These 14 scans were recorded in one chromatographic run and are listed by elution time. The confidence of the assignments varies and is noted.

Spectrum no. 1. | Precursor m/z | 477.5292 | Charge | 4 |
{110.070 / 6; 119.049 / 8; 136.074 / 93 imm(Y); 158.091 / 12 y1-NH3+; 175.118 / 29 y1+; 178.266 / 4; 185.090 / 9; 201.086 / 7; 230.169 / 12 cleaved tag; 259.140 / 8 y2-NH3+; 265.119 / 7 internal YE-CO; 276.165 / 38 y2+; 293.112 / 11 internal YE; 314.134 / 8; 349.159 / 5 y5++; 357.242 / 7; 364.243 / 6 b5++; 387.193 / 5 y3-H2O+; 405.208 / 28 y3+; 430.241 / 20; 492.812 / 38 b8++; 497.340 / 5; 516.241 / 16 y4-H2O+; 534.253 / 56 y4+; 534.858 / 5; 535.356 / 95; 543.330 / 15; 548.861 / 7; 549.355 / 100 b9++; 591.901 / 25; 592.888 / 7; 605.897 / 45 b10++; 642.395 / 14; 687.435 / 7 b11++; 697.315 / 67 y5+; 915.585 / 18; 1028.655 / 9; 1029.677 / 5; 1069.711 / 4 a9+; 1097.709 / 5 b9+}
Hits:
* GGVK(tmt)RISGLIYEETR - 99%
Modified residues: a TMT 6/10/11-plex tag on K4 | Cleavages seen: 8 of 14 | Organism: Homo sapiens

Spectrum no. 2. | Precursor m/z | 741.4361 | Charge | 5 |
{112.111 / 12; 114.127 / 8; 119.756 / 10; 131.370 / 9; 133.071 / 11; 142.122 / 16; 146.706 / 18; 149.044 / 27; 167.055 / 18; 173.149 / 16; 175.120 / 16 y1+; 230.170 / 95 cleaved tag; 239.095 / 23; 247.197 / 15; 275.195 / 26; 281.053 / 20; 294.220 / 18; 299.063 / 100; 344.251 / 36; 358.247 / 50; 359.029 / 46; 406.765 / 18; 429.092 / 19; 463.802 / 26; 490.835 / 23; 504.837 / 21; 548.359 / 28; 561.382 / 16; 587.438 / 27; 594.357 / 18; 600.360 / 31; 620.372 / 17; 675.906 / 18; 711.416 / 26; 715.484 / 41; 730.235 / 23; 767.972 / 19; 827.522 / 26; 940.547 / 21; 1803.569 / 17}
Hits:
* (tmt)-QVK(tmt)STGEALVQGLM(ox)GAAVTLK(tmt)NLTGLNQR picked at isotope +2 - 30%

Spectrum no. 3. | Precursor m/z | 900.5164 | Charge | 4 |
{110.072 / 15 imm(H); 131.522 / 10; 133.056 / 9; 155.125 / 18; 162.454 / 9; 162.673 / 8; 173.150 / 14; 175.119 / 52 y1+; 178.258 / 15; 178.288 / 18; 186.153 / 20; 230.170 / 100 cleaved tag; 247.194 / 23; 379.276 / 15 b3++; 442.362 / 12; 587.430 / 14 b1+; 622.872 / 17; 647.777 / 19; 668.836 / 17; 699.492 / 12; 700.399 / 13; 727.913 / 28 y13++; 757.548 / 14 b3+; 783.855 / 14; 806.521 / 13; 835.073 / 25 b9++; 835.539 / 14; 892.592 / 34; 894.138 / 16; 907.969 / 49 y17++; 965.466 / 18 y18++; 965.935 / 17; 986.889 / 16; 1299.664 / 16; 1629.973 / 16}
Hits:
* (tmt)-K(tmt)AVIVK(tmt)NIDDGTSDRPYSHALVAGIDR picked at isotope +1 - 60%

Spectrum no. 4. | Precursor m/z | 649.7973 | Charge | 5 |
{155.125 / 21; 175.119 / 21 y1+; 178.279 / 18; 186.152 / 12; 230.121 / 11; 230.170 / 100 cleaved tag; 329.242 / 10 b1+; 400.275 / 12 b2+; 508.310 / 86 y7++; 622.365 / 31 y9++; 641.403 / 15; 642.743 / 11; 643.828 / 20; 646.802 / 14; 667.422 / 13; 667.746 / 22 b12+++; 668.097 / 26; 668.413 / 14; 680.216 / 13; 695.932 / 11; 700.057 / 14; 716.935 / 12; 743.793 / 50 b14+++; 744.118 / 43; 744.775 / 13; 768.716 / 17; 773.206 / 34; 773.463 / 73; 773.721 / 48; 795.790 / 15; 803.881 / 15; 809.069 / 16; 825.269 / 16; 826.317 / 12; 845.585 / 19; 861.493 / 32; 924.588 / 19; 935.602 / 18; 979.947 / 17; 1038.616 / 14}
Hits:
* (tmt)-VAQTTK(tmt)K(tmt)VTQLDLDGPK(tmt)ELSR picked at isotope +1 - 50%

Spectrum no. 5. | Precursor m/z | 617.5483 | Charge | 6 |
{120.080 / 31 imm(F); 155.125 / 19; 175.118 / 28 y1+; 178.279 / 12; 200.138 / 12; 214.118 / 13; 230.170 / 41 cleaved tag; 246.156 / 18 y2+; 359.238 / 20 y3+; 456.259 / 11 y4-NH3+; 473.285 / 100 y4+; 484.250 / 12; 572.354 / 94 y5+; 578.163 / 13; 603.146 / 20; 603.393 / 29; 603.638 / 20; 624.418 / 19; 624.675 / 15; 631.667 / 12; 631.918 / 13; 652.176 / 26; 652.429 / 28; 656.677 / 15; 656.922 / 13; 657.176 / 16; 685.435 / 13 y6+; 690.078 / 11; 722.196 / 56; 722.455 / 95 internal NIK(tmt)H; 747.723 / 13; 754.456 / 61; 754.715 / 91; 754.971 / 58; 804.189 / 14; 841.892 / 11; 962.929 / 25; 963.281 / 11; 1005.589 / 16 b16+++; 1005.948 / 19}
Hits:
* (tmt)-K(tmt)K(tmt)QK(tmt)NIK(tmt)HSGNITFDEIVNIAR picked at isotope +1 - 90%
Modified residues: a TMT 6/10/11-plex tag on the N-terminus, a TMT 6/10/11-plex tag on K1, a TMT 6/10/11-plex tag on K2, a TMT 6/10/11-plex tag on K4 and a TMT 6/10/11-plex tag on K7 | Cleavages seen: 6 of 21 | Organism: Homo sapiens

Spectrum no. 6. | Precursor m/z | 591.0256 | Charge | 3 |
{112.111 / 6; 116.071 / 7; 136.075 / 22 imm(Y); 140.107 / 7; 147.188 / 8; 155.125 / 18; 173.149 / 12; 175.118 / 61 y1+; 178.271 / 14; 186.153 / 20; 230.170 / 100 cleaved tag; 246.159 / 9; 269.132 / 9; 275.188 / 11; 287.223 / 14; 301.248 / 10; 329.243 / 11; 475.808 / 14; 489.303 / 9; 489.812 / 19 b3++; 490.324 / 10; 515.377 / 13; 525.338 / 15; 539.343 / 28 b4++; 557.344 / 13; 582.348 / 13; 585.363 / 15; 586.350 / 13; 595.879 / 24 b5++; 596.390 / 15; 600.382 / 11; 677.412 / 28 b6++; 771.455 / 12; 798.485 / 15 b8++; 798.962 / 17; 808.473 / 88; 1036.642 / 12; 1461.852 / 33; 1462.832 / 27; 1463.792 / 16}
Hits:
* (tmt)-K(succ)K(tmt)YVIYIER picked at isotope +1 - 90%
Modified residues: a TMT 6/10/11-plex tag on the N-terminus, succinylation on K1 and a TMT 6/10/11-plex tag on K2 | Cleavages seen: 5 of 8

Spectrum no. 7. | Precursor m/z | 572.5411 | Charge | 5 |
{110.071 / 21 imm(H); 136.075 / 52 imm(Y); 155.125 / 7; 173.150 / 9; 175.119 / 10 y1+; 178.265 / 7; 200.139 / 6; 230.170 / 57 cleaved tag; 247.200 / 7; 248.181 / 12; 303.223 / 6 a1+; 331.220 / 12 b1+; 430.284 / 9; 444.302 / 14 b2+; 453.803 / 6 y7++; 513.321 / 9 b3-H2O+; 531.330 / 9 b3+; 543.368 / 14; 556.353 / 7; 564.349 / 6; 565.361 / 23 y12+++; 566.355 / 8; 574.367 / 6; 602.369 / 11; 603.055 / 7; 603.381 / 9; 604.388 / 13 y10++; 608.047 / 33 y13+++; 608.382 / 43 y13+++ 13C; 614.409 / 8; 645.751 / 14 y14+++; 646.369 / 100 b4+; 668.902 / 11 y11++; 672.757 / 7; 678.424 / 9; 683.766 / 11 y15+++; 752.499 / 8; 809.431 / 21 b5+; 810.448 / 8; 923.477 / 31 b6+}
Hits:
* (tmt)-TLSDYNIQK(tmt)ESTLHLVLRLR picked at isotope +1 - 99%
Modified residues: a TMT 6/10/11-plex tag on the N-terminus and a TMT 6/10/11-plex tag on K9 | Cleavages seen: 12 of 19

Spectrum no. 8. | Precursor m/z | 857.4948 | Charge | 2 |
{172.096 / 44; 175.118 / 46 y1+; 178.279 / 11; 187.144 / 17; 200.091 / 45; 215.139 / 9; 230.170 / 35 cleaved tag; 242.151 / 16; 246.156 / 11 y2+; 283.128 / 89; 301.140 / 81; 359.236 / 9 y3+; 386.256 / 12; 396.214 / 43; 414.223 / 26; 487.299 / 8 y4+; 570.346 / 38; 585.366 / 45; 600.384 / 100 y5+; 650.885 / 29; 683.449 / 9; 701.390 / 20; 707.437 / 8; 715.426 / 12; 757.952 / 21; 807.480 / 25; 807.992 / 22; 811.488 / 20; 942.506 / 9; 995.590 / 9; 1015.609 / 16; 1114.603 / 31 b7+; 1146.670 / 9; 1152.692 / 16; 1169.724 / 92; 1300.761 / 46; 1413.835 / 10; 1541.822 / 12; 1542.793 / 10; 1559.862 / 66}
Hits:
* (tmt)-VTIMPK(succ)DIQLAR - 40%

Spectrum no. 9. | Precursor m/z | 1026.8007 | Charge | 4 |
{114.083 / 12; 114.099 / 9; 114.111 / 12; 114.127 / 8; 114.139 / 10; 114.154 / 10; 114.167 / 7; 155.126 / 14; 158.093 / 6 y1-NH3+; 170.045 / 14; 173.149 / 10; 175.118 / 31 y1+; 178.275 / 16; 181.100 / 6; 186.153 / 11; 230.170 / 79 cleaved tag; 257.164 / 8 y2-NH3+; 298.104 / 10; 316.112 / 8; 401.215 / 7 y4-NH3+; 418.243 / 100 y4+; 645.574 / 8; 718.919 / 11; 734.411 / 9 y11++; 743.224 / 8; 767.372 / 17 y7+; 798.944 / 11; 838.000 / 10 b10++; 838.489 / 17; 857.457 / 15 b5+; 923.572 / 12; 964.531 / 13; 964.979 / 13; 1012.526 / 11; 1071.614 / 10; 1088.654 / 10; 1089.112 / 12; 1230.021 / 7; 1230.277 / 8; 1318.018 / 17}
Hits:
* (tmt)-SQPSK(succ)TLFVK(tmt)GLSEDTTEETLK(tmt)ESFDGSVR picked at isotope +1 - 40%

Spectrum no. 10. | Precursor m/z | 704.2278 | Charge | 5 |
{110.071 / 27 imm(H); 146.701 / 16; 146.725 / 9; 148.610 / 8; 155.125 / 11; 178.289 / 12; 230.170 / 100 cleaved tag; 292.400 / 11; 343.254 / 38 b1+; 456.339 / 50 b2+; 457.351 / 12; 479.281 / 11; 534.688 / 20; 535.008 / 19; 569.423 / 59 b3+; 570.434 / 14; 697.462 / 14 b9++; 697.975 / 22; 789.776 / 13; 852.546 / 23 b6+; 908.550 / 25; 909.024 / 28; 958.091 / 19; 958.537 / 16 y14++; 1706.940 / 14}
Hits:
* (tmt)-LLLPGELAK(tmt)HAVSEGTK(tmt)AVTK(tmt)YTSS - 90%
Modified residues: a TMT 6/10/11-plex tag on the N-terminus, a TMT 6/10/11-plex tag on K9, a TMT 6/10/11-plex tag on K17 and a TMT 6/10/11-plex tag on K21 | Cleavages seen: 6 of 24 | Specificity: one end was not made by the enzyme

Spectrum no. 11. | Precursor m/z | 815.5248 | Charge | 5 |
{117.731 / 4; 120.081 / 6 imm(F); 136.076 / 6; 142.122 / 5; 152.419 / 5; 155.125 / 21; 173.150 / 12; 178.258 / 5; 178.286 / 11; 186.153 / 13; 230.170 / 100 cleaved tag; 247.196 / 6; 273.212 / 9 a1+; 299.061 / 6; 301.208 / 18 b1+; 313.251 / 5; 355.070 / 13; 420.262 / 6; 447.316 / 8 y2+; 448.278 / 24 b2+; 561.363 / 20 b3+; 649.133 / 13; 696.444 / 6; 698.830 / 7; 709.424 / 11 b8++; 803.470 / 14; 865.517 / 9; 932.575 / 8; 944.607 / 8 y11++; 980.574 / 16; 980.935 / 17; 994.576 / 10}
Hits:
* (tmt)-AFLIEEQK(tmt)IVVK(tmt)VLK(tmt)AQAQSQK(tmt)AK(tmt) picked at isotope +1 - 90%
Modified residues: a TMT 6/10/11-plex tag on the N-terminus, a TMT 6/10/11-plex tag on K8, a TMT 6/10/11-plex tag on K12, a TMT 6/10/11-plex tag on K15, a TMT 6/10/11-plex tag on K22 and a TMT 6/10/11-plex tag on K24 | Cleavages seen: 6 of 23

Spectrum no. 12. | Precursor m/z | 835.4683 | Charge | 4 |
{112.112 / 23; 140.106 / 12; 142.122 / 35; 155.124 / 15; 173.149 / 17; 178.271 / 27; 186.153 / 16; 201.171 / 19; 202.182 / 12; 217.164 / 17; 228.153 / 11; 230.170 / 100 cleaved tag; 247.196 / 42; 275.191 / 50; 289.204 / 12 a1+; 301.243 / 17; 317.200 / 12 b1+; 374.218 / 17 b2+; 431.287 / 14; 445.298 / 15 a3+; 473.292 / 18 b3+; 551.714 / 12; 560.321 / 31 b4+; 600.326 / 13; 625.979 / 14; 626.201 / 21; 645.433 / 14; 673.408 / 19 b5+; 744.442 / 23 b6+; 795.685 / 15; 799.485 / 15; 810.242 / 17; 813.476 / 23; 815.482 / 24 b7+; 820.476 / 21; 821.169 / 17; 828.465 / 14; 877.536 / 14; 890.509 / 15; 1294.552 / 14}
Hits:
* (tmt)-SGVSLAALK(succ)K(tmt)SLAAAGYDVEK(tmt)N(deam)NSR picked at isotope +1 - 25%
* (tmt)-SGVSLAALK(succ)K(tmt)SLAAAGYDVEK(tmt)NNSR picked at isotope +2 - 5%
* (tmt)-SGVSLAALK(succ)K(tmt)SLAAAGYDVEK(tmt)NN(deam)SR picked at isotope +1 - 5%
The 1 Da shift has two readings: isotope or deamidation.

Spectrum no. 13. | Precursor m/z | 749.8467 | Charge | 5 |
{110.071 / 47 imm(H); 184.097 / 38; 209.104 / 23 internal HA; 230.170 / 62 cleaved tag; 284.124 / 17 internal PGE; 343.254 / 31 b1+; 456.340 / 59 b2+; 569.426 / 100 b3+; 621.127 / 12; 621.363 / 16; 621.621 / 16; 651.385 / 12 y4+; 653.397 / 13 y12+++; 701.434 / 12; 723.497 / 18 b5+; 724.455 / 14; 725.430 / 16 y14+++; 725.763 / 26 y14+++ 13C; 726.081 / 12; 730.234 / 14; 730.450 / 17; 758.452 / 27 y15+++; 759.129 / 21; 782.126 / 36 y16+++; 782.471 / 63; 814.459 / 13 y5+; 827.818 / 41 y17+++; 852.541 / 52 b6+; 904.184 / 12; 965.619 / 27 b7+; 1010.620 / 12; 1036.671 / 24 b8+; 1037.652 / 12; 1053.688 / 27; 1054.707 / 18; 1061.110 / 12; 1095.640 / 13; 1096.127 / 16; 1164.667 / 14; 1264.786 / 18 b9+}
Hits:
* (tmt)-LLLPGELAK(succ)HAVSEGTK(tmt)AVTK(tmt)YTSSK(tmt) - 90%
Modified residues: a TMT 6/10/11-plex tag on the N-terminus, succinylation on K9, a TMT 6/10/11-plex tag on K17, a TMT 6/10/11-plex tag on K21 and a TMT 6/10/11-plex tag on K26 | Cleavages seen: 14 of 25

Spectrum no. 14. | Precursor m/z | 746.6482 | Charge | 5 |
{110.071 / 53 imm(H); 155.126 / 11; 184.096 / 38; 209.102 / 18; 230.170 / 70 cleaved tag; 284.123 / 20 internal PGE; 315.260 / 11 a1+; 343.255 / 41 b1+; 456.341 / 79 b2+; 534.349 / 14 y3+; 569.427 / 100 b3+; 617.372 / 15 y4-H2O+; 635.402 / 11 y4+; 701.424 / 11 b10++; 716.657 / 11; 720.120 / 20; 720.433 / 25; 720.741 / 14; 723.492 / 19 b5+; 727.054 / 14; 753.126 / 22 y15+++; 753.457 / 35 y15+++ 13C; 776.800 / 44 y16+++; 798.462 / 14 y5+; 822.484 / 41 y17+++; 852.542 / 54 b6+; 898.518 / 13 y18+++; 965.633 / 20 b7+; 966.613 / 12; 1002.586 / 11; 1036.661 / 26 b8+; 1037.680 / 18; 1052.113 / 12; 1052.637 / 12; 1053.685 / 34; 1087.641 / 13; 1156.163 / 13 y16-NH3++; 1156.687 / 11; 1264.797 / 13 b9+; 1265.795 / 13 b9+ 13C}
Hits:
* (tmt)-LLLPGELAK(succ)HAVSEGTK(tmt)AVTK(tmt)YTSAK(tmt) - 90%
Modified residues: a TMT 6/10/11-plex tag on the N-terminus, succinylation on K9, a TMT 6/10/11-plex tag on K17, a TMT 6/10/11-plex tag on K21 and a TMT 6/10/11-plex tag on K26 | Cleavages seen: 13 of 25

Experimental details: Species in the dataset: Homo sapiens and Rattus norvegicus. Protein cleavage by Arg-C. Peptides were fragmented with HCD and the spectra were recorded on Orbitrap Fusion Lumos.